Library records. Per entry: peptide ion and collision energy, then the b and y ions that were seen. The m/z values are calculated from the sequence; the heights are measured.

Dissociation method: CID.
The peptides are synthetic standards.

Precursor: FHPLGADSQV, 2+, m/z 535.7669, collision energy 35
246.145 [3] y2
285.135 [16] b2
333.177 [4] y3
369.682 [4] b7^2
413.198 [19] b8^2
448.204 [6] y4
477.227 [100] b9^2
495.271 [10] b4
552.293 [3] b5
576.262 [4] y6
623.330 [19] b6
738.357 [21] b7
786.399 [11] y8
825.389 [10] b8
953.448 [15] b9

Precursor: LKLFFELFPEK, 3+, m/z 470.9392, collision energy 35
147.113 [1] y1
187.108 [2] y3^2
242.186 [8] b2
260.642 [22] y4^2
276.155 [1] y2
317.184 [18] y5^2
325.207 [7] b5^2
355.270 [5] b3
373.208 [91] y3
381.705 [3] y6^2
389.729 [35] b6^2
446.271 [39] b7^2
455.239 [12] y7^2
502.339 [10] b4
519.805 [1] b8^2
520.277 [100] y4
528.774 [1] y8^2
585.316 [13] y9^2
632.852 [5] b10^2
633.361 [59] y5
649.407 [26] b5
762.403 [12] y6
778.450 [29] b6
891.534 [17] b7
909.472 [3] y7
1038.602 [2] b8

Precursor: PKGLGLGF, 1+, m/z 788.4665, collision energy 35
226.155 [3] b2
283.176 [4] b3
336.192 [3] y3
393.213 [3] y4
396.261 [15] b4
453.282 [15] b5
506.297 [6] y5
563.319 [22] y6
566.366 [100] b6
623.388 [49] b7
691.414 [12] y7

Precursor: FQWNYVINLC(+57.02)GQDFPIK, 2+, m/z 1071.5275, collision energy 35
357.250 [20] y3
462.214 [3] b3
504.318 [15] y4
576.257 [5] b4
619.345 [8] y5
739.320 [16] b5
747.404 [3] y6
783.903 [1] y13^2
804.425 [50] y7
838.388 [24] b6
933.964 [73] y15^2
951.472 [31] b7
964.456 [56] y8
997.993 [3] y16^2
1077.540 [4] y9
1178.599 [22] b9
1191.583 [100] y10
1304.667 [77] y11
1338.630 [11] b10
1395.651 [2] b11
1403.735 [42] y12
1523.710 [6] b12
1566.798 [13] y13
1638.737 [13] b13
1680.841 [10] y14
1785.805 [21] b14
1866.921 [3] y15
1995.942 [3] b16

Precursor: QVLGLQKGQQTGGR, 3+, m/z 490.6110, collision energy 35
228.134 [8] b2
289.162 [8] y3
323.667 [8] y6^2
341.218 [4] b3
390.210 [15] y4
416.225 [27] y8^2
480.254 [77] y9^2
518.268 [19] y5
536.797 [27] y10^2
565.307 [100] y11^2
621.849 [100] y12^2
703.348 [8] y7